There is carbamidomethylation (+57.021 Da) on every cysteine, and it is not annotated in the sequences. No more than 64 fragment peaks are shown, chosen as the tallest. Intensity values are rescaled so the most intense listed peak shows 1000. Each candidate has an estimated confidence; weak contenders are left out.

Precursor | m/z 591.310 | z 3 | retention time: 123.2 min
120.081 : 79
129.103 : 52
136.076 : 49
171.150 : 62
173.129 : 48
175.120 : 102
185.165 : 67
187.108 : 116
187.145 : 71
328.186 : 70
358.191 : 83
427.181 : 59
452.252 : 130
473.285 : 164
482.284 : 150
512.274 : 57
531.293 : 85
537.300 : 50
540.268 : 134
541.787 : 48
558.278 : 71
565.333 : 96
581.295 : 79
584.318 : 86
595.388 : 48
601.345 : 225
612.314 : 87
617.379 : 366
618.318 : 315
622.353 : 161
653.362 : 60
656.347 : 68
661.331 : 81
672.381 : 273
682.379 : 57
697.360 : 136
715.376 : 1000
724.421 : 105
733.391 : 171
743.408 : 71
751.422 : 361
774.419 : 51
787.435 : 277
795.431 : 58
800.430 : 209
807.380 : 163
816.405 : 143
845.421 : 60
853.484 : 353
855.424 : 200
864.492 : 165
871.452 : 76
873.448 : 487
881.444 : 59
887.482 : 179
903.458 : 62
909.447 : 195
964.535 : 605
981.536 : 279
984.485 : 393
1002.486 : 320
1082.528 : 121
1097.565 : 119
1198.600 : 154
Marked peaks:
175.120,y1
531.293,y4
618.318,y5
715.376,y6
358.191,y6++
816.405,y7
873.448,y8
1002.486,y9
558.278,y10++
328.186,b3
697.360,y6-H2O
855.424,y8-H2O
984.485,y9-H2O
1097.565,y10-H2O
1198.600,y11-H2O
881.444,b8-H2O
185.165,a2
Match: VLDVETIEGTPSQLDR
Est. probability: 0.99
Modifications: none | Chemical formula: C75H126N20O29 | Bonds covered: 9 of 15 | From protein: Rhoptry kinase family protein ROP40 (Incomplete catalytic triad) (TGRH88_015830, A0A7J6KD78) | Protein's organism: Toxoplasma gondii | Neutral mass: 1770.908 Da | Order not shown by the fragments: V1-D3, V4-T6, Q13-D15

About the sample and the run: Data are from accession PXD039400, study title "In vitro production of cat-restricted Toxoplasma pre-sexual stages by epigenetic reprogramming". Species listed for the study: Homo sapiens and Toxoplasma gondii RH. Experimental condition: strain: RH AP2XII-1 mAID / AP2XI-2 mAID; material: infected human foreskin fibroblast cells; genotype: AP2XII-1 and AP2XI-2 conditional double knockdown (auxin-inducible degron); treatment: indole-3-acetic acid (AP2 depletion); time: 48 h; medium: DMEM with 10% fetal bovine serum. Peptides were generated by digestion with trypsin. Acquired on Q Exactive HF.